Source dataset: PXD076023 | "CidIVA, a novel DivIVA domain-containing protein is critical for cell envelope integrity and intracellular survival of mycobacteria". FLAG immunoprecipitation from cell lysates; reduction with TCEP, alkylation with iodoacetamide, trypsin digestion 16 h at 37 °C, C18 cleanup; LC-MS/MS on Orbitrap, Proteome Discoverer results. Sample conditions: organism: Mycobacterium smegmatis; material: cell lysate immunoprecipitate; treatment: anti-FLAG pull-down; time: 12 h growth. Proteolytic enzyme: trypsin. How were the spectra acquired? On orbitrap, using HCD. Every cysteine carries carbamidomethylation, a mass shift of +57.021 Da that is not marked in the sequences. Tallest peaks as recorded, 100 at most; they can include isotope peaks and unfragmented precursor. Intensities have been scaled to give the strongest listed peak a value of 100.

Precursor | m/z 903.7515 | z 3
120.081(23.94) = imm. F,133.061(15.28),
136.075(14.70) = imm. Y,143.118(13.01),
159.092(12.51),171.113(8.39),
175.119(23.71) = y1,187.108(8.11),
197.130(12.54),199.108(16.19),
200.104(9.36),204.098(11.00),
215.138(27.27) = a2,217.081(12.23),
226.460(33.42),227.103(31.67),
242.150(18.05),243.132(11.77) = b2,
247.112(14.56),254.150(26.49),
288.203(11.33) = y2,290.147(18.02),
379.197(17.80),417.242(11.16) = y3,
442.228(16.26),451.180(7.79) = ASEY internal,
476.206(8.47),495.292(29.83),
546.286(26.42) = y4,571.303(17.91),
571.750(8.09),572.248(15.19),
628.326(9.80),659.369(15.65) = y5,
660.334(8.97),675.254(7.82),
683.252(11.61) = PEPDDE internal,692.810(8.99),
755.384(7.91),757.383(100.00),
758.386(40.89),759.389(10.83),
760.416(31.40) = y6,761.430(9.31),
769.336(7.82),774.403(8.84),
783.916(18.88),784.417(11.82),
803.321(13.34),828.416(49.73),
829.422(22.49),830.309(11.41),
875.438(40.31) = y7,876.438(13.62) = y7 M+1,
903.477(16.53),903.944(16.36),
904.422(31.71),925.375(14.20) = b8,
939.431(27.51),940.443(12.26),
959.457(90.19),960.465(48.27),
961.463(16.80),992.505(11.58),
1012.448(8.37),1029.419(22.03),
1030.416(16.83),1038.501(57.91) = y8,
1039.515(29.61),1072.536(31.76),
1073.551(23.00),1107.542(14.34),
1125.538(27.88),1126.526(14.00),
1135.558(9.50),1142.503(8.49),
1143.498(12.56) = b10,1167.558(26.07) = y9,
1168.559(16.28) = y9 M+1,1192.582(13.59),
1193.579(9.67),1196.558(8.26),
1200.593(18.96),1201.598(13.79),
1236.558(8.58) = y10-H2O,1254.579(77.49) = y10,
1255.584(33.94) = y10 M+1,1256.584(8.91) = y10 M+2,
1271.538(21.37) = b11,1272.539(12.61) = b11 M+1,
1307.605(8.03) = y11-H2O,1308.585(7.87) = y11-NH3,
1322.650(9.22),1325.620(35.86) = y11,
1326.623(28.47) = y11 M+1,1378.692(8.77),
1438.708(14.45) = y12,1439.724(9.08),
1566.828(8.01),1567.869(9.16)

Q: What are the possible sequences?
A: ELPEPDDEFAQLASEYDTIEELR [firm, 99%]

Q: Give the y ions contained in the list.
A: y1, y2, y3, y4, y5, y6, y7, y8, y9, y10, y11 and y12.

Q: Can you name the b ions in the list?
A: b2, b8, b10 and b11.

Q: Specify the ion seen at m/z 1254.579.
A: The m/z 1254.579 peak is y10, meaning the last 10 residues (SEYDTIEELR), charge 1+.

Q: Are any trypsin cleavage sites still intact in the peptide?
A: No missed sites.